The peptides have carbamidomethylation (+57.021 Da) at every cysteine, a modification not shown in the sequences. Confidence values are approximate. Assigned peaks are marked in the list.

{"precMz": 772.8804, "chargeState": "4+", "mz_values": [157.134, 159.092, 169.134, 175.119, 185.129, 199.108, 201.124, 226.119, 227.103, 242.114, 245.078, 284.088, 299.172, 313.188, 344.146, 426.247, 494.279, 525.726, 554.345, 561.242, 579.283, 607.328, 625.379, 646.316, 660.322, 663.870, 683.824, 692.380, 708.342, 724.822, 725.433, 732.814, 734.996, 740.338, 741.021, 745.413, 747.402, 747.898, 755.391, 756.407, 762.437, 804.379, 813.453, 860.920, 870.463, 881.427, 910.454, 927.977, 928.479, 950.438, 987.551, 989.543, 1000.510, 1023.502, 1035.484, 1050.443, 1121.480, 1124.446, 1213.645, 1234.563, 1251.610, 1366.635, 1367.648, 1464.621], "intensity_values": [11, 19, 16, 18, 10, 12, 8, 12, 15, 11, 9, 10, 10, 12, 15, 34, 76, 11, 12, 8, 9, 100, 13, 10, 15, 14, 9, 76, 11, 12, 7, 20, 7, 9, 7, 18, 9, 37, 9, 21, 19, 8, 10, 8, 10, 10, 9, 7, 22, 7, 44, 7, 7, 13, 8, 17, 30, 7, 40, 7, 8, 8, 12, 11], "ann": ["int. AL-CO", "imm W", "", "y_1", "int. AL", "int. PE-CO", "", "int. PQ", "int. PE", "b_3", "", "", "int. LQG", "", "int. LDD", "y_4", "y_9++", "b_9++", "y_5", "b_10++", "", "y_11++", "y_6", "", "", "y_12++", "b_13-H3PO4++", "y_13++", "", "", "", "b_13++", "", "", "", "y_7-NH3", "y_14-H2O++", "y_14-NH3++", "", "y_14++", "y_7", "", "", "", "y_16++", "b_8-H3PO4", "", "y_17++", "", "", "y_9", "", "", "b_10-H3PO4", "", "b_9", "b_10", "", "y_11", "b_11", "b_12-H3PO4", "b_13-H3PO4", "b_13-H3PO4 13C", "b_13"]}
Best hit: SGPVWRS[+79.9663]EAALDDLQGLPEPQHAKPGPR (85%) or S[+79.9663]GPVWRSEAALDDLQGLPEPQHAKPGPR (15%)
The peaks do not settle the modification site.
Formula: C132H207N40O44P
Calculated mass: 3087.4927 Da
Cleavages seen: 16 of 27
Precursor neutral mass: 3087.492 Da
Order not shown by the fragments: S1-P3, V4-A9, P18-E19, P20-Q21, P25-P27

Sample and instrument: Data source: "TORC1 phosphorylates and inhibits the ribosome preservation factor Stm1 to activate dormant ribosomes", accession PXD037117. The study's record names Saccharomyces cerevisiae and Homo sapiens. Conditions of this sample: extract: phosphopeptides (Fe(III)-IMAC enrichment). The instrument was Orbitrap Fusion Lumos.